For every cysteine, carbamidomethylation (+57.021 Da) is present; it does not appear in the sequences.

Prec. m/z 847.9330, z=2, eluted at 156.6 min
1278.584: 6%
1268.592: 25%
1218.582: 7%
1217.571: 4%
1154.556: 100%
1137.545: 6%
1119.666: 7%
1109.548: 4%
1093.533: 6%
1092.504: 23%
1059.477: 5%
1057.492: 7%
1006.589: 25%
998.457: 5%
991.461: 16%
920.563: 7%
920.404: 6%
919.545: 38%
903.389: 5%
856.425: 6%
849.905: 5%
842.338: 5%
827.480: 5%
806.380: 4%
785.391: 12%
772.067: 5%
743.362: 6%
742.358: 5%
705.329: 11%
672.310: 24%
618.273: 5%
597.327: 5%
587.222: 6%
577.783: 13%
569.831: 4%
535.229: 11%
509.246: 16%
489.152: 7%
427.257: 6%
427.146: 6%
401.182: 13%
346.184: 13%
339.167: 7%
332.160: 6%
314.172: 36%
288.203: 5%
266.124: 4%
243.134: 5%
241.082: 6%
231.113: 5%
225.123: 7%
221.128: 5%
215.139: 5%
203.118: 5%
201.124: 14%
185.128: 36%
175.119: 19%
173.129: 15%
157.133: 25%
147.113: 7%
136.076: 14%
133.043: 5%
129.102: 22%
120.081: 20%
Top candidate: AIELNPSNAIYYGNR, 99%
Mods: none
Molecular formula: C75H115N21O24
Calculated mass: 1693.8424 Da
Error: +5.3 ppm
Matched intensity: 49%
Bonds covered: 11 of 14
Protein match: Serine/threonine-protein phosphatase 5 (PPP5C, P53041)
Residues: 54-68
Protein's organism: Homo sapiens
Neutral mass: 1693.851 Da
Residues the ladder does not order: A1-I2, S7-N8, G13-N14
Annotation:
y10: 1154.56
b3: 314.17
b2: 185.13
y11: 1268.59
a2: 157.13
y5: 672.31
y1: 175.12
y4: 509.25
Imm-Y: 136.08
y3: 346.18
y10 2+: 577.78
y6: 785.39
y9: 1057.49
internal-IE-H2O: 225.12
b4: 427.26
y10-NH3: 1137.55
y7: 856.43
internal-IE: 243.13
internal-IE-CO: 215.14

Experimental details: The sample is from Homo sapiens. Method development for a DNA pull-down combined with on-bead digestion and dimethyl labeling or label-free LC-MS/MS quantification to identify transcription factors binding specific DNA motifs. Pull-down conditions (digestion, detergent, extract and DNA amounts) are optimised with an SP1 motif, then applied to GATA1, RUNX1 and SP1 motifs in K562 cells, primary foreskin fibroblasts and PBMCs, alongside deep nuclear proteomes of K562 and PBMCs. Sample conditions: material: peripheral blood mononuclear cell nuclear extract; treatment: none (nuclear proteome); extract: nuclear extract, FASP digest; method: label-free, UPS2 spike-in. Fragmented using HCD.